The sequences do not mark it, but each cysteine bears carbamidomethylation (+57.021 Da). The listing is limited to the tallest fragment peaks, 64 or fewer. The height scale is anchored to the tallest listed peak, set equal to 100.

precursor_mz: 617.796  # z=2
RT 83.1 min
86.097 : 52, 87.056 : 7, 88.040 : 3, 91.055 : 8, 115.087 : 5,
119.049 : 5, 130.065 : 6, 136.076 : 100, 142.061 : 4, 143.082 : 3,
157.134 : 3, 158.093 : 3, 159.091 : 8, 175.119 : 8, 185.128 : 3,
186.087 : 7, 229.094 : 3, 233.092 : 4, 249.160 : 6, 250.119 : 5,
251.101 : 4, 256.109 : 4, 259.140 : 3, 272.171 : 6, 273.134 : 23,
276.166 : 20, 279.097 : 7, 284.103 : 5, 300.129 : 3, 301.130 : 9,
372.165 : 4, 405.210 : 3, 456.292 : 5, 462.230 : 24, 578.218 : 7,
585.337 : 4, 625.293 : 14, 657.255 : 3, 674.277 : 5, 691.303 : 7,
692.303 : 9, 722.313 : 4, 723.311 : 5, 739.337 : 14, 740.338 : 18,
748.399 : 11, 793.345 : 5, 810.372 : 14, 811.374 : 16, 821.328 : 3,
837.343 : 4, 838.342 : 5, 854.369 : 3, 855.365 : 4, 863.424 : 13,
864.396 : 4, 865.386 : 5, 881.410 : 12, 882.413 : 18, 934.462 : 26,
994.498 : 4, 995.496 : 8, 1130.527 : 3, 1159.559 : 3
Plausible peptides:
1) NWADYEALPR (0.99)
Molecular formula: C56H79N15O17
Share of listed intensity explained: 48%
Protein: Methyl-accepting chemotaxis protein I (tsr, P02942)
Protein positions: 104-113
Measured neutral mass: 1233.577 Da
Residues the ladder does not order: N1-W2, A7-L8
Identified fragments: immonium Y (136.076) | immonium L/I (86.097) | y8 (934.462) | a2 (273.134) | y7 (863.424) | y6 (748.399) | b2 (301.130) | y1 (175.119) | immonium W (159.091) | a1 (87.056) | y2 (272.171) | y4 (456.292) | b2-NH3 (284.103) | y5 (585.337) | b3 (372.165) | internal AL (185.128) | immonium D (88.040) | y1-NH3 (158.093) | internal AL-CO (157.134)
Probable co-eluting peptide: YDANNIYLAANYGETR/3 at m/z 616.62, with y2 (276.166) | b2 (279.097) | y3 (405.210) | y4 (462.230) | b5 (578.218) | y5 (625.293) | b6 (691.303) | y6 (739.337) | y7 (810.372) | b7 (854.369) | y8 (881.410) | y9 (994.498)

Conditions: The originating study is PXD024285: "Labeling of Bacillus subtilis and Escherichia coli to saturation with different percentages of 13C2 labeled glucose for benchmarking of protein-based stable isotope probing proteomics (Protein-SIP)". Species listed for the study: Escherichia coli and Bacillus subtilis subsp. subtilis 6051-HGW. Benchmark for protein-based stable isotope probing: Escherichia coli and Bacillus subtilis pure cultures were grown to saturation labeling with glucose in which 0 to 10% was replaced by single-carbon labeled 13C2 glucose (eight levels, triplicate cultures). Proteomes were measured to test algorithms estimating 13C content of peptides. The sample: strain: K12; material: cells; medium: M9 minimal medium with glucose; treatment: glucose-2-13C labeling; dose: 0% 13C2 glucose (natural abundance). The enzyme used for digestion was trypsin. Tandem mass spectra were obtained on Q Exactive Plus by means of HCD fragmentation.